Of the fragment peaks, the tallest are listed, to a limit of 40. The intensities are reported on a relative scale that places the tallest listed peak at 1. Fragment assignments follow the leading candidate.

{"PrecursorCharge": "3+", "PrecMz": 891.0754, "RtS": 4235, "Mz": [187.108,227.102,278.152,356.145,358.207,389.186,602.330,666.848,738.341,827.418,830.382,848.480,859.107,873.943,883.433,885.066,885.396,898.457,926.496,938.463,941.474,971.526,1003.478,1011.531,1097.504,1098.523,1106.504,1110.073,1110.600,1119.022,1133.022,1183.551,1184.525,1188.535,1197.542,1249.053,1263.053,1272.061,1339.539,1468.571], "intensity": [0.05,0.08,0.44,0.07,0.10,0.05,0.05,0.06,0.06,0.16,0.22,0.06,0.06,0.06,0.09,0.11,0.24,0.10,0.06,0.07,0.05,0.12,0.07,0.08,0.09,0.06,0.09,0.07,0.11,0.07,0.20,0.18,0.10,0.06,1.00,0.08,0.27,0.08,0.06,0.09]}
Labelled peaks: 227.10 internal PE; 278.15 y2; 356.15 internal PEE; 389.19 y3-H2O; 602.33 y10²⁺; 666.85 y11²⁺; 830.38 y20³⁺; 848.48 y7; 873.94 y14²⁺; 885.07 precursor-H2O³⁺; 885.40 precursor-NH3³⁺; 938.46 y15²⁺; 1097.50 b18²⁺; 1133.02 b19²⁺; 1188.54 b20-H2O²⁺; 1197.54 b20²⁺; 1263.05 b21²⁺; 1272.06 y21-NH3²⁺; 1339.54 b11; 1468.57 b12
Candidate sequences:
#1 (pyro)-QAPEEEEEREEEQLNRTLAEMK, probability 0.90
Calculated monoisotopic mass: 2670.2079 Da | Share of listed intensity explained: 66% | Cleavages seen: 10 of 21 | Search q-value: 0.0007 | Protein: pre-rRNA 2'-O-ribose RNA methyltransferase FTSJ3 (Ftsj3, Q9DBE9) | Precursor neutral mass: 2670.204 Da

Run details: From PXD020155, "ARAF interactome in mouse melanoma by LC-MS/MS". Sampled organism(s): Mus musculus. Sample conditions: strain: NRAS-mutated mouse melanoma cells; material: cultured melanoma cells; medium: HAM F-12 with 10% fetal bovine serum; extract: anti-ARAF immunoprecipitation, on-bead tryptic digest. The digestion used trypsin. Instrument used: Q Exactive HF-X. Fragmentation used: HCD.